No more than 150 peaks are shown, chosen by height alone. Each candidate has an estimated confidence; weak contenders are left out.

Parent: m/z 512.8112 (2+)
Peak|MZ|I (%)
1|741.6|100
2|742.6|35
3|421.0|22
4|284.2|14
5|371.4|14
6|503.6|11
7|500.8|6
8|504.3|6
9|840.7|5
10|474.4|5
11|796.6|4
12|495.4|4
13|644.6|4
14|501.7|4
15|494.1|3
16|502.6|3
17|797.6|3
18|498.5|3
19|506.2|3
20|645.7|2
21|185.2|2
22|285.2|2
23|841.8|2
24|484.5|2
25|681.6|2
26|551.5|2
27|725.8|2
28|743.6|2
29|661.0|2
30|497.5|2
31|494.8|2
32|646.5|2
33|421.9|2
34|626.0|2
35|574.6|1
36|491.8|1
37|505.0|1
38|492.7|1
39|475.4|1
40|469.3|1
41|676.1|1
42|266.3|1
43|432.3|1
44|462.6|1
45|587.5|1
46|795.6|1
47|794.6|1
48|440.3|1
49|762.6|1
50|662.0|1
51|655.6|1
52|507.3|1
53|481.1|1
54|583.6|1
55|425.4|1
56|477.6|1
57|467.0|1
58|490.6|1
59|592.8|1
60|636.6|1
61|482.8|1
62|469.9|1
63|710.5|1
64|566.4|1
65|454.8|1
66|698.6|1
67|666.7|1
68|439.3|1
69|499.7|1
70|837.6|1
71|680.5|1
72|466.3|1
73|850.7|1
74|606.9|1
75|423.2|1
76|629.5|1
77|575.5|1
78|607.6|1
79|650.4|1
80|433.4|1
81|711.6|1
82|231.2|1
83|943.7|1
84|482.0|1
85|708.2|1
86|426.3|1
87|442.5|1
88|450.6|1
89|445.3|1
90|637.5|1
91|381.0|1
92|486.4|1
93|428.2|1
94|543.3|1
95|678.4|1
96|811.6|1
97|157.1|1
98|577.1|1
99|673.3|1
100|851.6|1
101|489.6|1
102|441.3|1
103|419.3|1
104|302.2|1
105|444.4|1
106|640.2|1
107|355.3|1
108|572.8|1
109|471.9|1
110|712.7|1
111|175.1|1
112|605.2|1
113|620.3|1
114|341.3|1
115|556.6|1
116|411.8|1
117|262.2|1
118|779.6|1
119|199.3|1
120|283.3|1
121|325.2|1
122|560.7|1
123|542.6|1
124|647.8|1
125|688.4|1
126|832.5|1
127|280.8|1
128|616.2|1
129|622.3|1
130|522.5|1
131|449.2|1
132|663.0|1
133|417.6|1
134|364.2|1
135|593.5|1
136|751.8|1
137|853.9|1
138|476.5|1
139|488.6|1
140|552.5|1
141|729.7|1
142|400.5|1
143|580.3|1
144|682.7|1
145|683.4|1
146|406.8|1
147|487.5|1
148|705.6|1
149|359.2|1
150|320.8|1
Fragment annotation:
b2: 185.2
b3: 284.2
y7++: 371.4
y8++: 421.0
y4: 474.4
y4 iso1: 475.4
p-H2O++: 503.6
y6: 644.6
y7: 741.6
y7 iso1: 742.6
y8: 840.7
y8 iso1: 841.8
First choice: SPVPGISLVR
Confidence in the match: 99%
PTMs: none | Matched intensity: 58%

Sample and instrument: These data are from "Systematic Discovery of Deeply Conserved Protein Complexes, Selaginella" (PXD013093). Origin (species): Selaginella moellendorffii. Sample conditions: run type: fraction series; material: green tissue; extract: native protein extract, size exclusion chromatography; fraction: SEC fraction 04. Protease used: trypsin. Analysis was carried out on Orbitrap Fusion Lumos. MS2 resolution: low (0.5 m/z tolerance).